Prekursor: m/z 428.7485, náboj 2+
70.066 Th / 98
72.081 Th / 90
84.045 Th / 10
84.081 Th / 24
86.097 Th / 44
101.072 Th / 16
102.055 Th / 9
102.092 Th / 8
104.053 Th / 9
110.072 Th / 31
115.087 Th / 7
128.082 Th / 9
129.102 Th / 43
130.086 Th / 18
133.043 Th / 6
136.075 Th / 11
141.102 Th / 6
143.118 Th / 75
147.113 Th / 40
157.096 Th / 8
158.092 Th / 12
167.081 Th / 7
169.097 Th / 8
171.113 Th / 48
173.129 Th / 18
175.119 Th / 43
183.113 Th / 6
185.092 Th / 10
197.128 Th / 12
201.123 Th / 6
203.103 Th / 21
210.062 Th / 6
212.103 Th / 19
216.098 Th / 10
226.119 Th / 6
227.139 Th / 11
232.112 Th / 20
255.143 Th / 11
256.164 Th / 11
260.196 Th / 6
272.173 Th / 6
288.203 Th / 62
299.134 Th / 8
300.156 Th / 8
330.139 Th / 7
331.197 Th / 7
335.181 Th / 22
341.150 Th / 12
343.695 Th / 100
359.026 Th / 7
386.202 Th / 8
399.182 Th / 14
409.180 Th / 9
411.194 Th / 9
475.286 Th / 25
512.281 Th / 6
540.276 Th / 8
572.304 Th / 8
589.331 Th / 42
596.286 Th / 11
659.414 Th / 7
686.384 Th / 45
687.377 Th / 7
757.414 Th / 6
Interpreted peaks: 343.695: y(6)++, 70.066: P immonium, 72.081: V immonium, 143.118: a(2)+, 171.113: b(2)+, 686.384: y(6)+, 86.097: L/I immonium, 129.102: y(1)-H2O+, 589.331: y(5)+, 147.113: y(1)+, 475.286: y(4)+, 84.081: K-NH3 immonium, 335.181: y(6)-NH3++, 212.103: int. PN, 130.086: y(1)-NH3+, 101.072: Q immonium, 216.098: int. SQ, 84.045: Q-NH3 immonium, 299.134: int. PNS, 169.097: int. AP, 572.304: y(5)-NH3+, 540.276: int. PNSQL, 330.139: int. NSQ, 141.102: int. AP-CO, 757.414: y(7)+, 260.196: y(2)+
Best hit: VAPNSQLK
Match probability: 0.99
Also possible: -
Mods: none | Calculated mass: 855.4814 Da | Precursor error: +1.2 ppm | Bond coverage: 6 of 7 | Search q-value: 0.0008 | From protein: BIG2 domain-containing protein (npp-12, P91495) | Residues: 1218-1225 | Taxon: Caenorhabditis elegans

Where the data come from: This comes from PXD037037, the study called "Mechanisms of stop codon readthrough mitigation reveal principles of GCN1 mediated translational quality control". Species listed for the study: Caenorhabditis elegans and Homo sapiens. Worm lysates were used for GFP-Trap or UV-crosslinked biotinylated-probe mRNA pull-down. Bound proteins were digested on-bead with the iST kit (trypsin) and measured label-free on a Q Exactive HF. Protein digestion was performed with trypsin. Setup: Q Exactive HF, HCD.